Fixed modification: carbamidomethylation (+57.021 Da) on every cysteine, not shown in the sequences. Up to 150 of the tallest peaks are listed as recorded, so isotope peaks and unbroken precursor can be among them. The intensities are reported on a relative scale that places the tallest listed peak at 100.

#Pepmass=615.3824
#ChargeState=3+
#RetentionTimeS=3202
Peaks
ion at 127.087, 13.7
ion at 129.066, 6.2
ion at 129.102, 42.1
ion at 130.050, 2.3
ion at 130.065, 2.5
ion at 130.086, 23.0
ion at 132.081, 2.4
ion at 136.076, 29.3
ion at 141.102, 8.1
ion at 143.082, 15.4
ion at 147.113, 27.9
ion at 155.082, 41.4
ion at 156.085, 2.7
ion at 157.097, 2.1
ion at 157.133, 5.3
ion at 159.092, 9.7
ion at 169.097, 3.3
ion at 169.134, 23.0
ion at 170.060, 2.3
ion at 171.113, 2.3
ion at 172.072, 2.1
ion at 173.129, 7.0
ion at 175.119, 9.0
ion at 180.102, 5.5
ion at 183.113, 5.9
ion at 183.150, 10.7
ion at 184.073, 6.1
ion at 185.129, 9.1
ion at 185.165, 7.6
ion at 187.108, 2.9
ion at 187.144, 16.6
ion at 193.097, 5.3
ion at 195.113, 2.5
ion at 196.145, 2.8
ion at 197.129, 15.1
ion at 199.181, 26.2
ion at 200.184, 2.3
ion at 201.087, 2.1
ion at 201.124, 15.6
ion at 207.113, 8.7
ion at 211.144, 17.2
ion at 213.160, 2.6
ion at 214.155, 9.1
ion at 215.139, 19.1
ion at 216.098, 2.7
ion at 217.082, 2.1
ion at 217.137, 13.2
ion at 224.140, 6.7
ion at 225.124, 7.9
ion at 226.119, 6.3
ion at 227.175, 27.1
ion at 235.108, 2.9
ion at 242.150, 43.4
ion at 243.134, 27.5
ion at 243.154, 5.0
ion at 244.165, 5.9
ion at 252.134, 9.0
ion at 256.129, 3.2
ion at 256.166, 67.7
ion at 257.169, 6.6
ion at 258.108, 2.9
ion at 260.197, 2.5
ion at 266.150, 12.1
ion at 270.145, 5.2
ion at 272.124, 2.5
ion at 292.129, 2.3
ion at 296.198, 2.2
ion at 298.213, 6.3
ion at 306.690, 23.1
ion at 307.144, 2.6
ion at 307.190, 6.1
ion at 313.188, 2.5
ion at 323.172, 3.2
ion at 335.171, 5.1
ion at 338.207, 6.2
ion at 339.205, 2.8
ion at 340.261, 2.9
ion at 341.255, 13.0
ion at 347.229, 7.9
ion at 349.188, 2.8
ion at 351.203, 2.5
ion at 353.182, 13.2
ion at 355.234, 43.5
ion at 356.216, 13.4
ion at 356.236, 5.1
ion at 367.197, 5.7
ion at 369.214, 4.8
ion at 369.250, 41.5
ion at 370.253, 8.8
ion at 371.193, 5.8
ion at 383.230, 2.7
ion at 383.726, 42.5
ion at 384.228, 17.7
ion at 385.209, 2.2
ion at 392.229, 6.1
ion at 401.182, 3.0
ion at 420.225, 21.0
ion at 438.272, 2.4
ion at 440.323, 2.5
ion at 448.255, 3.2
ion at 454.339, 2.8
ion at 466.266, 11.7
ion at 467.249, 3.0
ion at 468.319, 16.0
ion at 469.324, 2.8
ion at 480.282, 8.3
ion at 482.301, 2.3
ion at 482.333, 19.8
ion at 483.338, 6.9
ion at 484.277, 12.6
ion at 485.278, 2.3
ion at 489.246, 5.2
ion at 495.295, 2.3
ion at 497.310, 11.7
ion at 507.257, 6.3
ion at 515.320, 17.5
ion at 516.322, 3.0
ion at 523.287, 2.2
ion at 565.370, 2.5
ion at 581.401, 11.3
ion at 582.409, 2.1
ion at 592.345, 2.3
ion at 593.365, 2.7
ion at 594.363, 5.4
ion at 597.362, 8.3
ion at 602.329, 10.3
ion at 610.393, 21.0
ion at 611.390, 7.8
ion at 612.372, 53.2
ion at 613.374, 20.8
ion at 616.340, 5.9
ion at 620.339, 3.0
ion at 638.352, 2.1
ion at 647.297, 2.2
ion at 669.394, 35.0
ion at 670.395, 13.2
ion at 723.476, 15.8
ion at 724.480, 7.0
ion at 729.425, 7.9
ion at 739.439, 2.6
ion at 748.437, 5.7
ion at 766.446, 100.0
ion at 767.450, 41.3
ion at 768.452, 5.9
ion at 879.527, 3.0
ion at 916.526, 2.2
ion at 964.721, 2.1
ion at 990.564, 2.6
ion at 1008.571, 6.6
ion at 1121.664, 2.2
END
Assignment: AAIIIQIIELPGPPASIK (confident, 99%)
Chemical formula: C87H150N20O23
Theoretical neutral mass: 1843.1183 Da
Explained intensity: 77%
Bond coverage: 15 of 17
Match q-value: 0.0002
Precursor neutral mass: 1843.125 Da
Stretches of unproven order: P14-A15
Peak identities: 127.087 is internal PG-CO | 129.102 is y1-H2O | 130.086 is y1-NH3 | 141.102 is internal PA-CO | 143.082 is b2 | 147.113 is y1 | 155.082 is internal PG | 156.085 is internal PG M+1 | 157.133 is internal AI-CO | 169.097 is internal PA | 183.150 is internal LP-CO | 185.129 is internal AI | 195.113 is internal PP | 199.181 is internal II-CO | 200.184 is internal II-CO M+1 | 201.124 is y4-NH3(2+) | 211.144 is internal LP | 214.155 is internal IQ-CO | 215.139 is internal IE-CO | 225.124 is internal IE-H2O | 227.175 is internal II | 242.150 is internal IQ | 243.134 is internal IE | 243.154 is internal IQ M+1 | 252.134 is internal PGP | 256.129 is internal PAS | 256.166 is b3 | 257.169 is b3 M+1 | 260.197 is y2 | 266.150 is internal PPA | 298.213 is internal AII | 306.690 is y6(2+) | 307.190 is y6(2+) M+1 | 323.172 is internal GPPA | 338.207 is internal IIE-H2O | 340.261 is internal III | 341.255 is a4 | 347.229 is y3 | 349.188 is internal PGPP | 353.182 is internal PPAS | 355.234 is internal IIQ | 356.216 is internal IIE | 356.236 is internal IIQ M+1 | 369.214 is internal PASI | 369.250 is b4 | 370.253 is b4 M+1 | 383.726 is y8(2+) | 384.228 is y8(2+) M+1 | 420.225 is internal PGPPA | 454.339 is a5 | 466.266 is internal PPASI | 468.319 is internal IIIQ | 469.324 is internal IIIQ M+1 | 482.333 is b5 | 483.338 is b5 M+1 | 484.277 is internal QIIE | 485.278 is internal QIIE M+1 | 497.310 is y5-H2O | 507.257 is internal PGPPAS | 515.320 is y5 | 516.322 is y5 M+1 | 593.365 is b6-NH3 | 594.363 is y6-H2O | 610.393 is b6 | 612.372 is y6 | 613.374 is y6 M+1 | 669.394 is y7 | 670.395 is y7 M+1 | 723.476 is b7 | 724.480 is b7 M+1 | 748.437 is y8-H2O | 766.446 is y8 | 767.450 is y8 M+1 | 768.452 is y8 M+2 | 879.527 is y9 | 990.564 is y10-H2O | 1008.571 is y10 | 1121.664 is y11

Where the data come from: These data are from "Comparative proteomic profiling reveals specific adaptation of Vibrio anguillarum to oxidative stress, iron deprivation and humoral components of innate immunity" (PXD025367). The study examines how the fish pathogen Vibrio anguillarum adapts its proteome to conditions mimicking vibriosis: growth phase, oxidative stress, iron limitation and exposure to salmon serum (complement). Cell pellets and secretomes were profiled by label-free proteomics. Sample details: organism: Vibrio anguillarum. Digestion was done with trypsin. Spectra from Q Exactive, fragmentation method HCD.